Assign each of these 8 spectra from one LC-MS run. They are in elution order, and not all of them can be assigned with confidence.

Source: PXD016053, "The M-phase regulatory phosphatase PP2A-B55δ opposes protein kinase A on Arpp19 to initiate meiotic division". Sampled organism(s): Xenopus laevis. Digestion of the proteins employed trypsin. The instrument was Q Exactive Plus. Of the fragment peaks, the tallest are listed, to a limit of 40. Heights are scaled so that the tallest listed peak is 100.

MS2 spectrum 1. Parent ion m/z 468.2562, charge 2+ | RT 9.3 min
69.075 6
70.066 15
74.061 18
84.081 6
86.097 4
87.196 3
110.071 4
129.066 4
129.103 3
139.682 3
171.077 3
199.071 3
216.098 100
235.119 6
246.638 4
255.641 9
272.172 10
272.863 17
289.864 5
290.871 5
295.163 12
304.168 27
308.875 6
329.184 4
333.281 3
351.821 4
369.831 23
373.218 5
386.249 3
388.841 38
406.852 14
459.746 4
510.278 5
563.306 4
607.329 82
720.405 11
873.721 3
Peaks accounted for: none made
Proposed peptide: unidentified

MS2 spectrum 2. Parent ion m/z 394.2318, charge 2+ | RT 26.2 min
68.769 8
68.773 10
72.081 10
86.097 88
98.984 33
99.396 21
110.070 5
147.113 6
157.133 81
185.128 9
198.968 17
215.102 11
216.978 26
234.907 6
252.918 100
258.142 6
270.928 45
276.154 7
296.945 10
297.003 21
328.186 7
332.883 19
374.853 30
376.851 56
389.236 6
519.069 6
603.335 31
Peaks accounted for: 72.081 [imm(V)], 86.097 [imm(L/I)], 147.113 [y1], 157.133 [a2], 185.128 [b2], 258.142 [y2-18], 276.154 [y2], 328.186 [internal LDV], 389.236 [y3], 603.335 [y5]
Proposed peptide: ALDVLEK, tentative

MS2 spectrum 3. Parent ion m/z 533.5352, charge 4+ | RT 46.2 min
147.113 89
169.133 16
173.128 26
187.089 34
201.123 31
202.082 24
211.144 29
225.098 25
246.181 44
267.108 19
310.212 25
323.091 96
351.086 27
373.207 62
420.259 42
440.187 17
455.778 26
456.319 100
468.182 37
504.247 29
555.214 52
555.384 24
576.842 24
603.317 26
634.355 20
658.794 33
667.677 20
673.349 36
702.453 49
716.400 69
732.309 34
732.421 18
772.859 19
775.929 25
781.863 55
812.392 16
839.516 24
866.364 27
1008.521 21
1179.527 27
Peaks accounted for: 147.113 [y1], 173.128 [a2], 201.123 [b2], 202.082 [internal SN], 211.144 [internal PL], 225.098 [internal HS], 246.181 [y2], 267.108 [internal EH], 310.212 [internal VPL], 420.259 [y7(2+)], 455.778 [y8(2+)], 456.319 [y4], 468.182 [internal SNEH], 555.384 [y5], 576.842 [y10(2+)], 634.355 [y11(2+)], 673.349 [y18(3+)], 702.453 [y6], 732.421 [y13(2+)], 775.929 [y14(2+)], 839.516 [y7]
Proposed peptide: ISNEHSPVDLEAHFVPLVK, firm
Intensity explained: 52%
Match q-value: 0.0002
Order taken from the database: N3-H5, P7-V8, L10-E11, P16-L17

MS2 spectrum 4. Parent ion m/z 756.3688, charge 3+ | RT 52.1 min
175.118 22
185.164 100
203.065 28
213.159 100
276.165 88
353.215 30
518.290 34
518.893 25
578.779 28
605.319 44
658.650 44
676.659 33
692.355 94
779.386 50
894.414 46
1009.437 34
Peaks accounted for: 175.118 [y1], 185.164 [a2], 203.065 [internal SD], 213.159 [b2], 276.165 [y2], 353.215 [b4-18], 518.290 [y4], 605.319 [y5], 692.355 [y6], 779.386 [y7], 894.414 [y8], 1009.437 [y9]
Proposed peptide: VLASVLEISDSGSDDSSSLETR, good
Intensity explained: 84%
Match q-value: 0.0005
Order taken from the database: V1-L2, A3-S13, L19-E20

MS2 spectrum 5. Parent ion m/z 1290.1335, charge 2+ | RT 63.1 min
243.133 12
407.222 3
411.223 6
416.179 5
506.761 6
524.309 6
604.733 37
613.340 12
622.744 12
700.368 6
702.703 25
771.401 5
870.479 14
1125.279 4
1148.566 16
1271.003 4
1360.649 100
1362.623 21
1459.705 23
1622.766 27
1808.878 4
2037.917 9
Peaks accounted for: 243.133 [b2], 416.179 [internal SVND], 524.309 [b5-18], 613.340 [y5], 700.368 [y6], 771.401 [b7], 870.479 [y8], 1148.566 [y10], 1360.649 [y12], 1459.705 [y13], 1622.766 [y14], 1808.878 [b16], 2037.917 [y18]
Proposed peptide: ELLSVNDSVYVPDYDVASPNINR, firm
Intensity explained: 67%
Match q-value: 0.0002
Order taken from the database: E1-L2, L3-V5, N6-D7, S8-V9, P12-D13, Y14-D15, P19-R23

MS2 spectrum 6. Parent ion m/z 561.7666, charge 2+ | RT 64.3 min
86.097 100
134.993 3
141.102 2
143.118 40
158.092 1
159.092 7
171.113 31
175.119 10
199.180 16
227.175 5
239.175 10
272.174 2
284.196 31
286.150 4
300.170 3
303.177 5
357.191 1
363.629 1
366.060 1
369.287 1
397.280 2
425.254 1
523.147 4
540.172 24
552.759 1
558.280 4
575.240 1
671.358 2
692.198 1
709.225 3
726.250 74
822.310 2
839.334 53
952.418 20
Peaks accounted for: 86.097 [imm(L/I)], 143.118 [a2], 158.092 [y1-17], 171.113 [b2], 175.119 [y1], 199.180 [internal IL-28], 227.175 [internal IL], 284.196 [b3], 363.629 [y6(2+)], 369.287 [a4], 397.280 [b4], 552.759 [precursor-18(2+)], 709.225 [y6-17], 726.250 [y6], 822.310 [y7-17], 839.334 [y7], 952.418 [y8]
Proposed peptide: VAILESCECR, speculative

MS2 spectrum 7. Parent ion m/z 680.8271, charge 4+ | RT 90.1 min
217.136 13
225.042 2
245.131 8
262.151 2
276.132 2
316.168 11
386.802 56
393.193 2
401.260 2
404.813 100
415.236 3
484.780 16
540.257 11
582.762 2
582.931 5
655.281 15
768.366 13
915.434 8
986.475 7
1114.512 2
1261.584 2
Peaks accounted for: 217.136 [a2], 245.131 [b2], 262.151 [y2], 316.168 [b3], 393.193 [y3], 415.236 [internal MAIV], 540.257 [y4], 655.281 [y5], 768.366 [y6], 915.434 [y7], 986.475 [y8], 1261.584 [y10]
Proposed peptide: IMAIVDPNNSGM(ox)VTFQAFIDFMSR, good
Intensity explained: 33%
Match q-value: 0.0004
Order taken from the database: I1-M2, I4-T14, F15-Q16, S23-R24

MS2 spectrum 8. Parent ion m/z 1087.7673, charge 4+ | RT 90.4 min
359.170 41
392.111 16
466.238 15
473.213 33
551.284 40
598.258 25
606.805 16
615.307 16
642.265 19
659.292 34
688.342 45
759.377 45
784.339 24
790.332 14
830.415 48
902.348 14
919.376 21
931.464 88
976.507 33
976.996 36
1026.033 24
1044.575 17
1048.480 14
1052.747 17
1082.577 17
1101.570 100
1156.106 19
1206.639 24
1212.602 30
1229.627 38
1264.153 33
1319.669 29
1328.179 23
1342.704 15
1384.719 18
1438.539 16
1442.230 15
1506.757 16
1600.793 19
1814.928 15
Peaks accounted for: 359.170 [internal PFN], 466.238 [y8(2+)], 473.213 [internal PFNN], 551.284 [y4], 598.258 [b6-17], 606.805 [y11-17(2+)], 659.292 [internal PFNNW], 688.342 [y5], 759.377 [y6], 784.339 [b7-17], 830.415 [y7], 931.464 [y8], 976.507 [y17(2+)], 1026.033 [y18(2+)], 1082.577 [y19(2+)], 1101.570 [y10], 1156.106 [y20(2+)], 1206.639 [y21(2+)], 1212.602 [y11-17], 1229.627 [y11], 1264.153 [y22(2+)], 1319.669 [y23-17(2+)], 1328.179 [y23(2+)], 1342.704 [y12], 1384.719 [y24(2+)], 1442.230 [y25(2+)], 1506.757 [y26(2+)], 1600.793 [y14], 1814.928 [y16]
Proposed peptide: AAPFNNWM(ox)EGAMEDLQDTFIVHTIEEIQGLTAAHEQFK, tentative; alternatively AAPFNNWMEGAM(ox)EDLQDTFIVHTIEEIQGLTAAHEQFK, tentative
The site of the modification is ambiguous.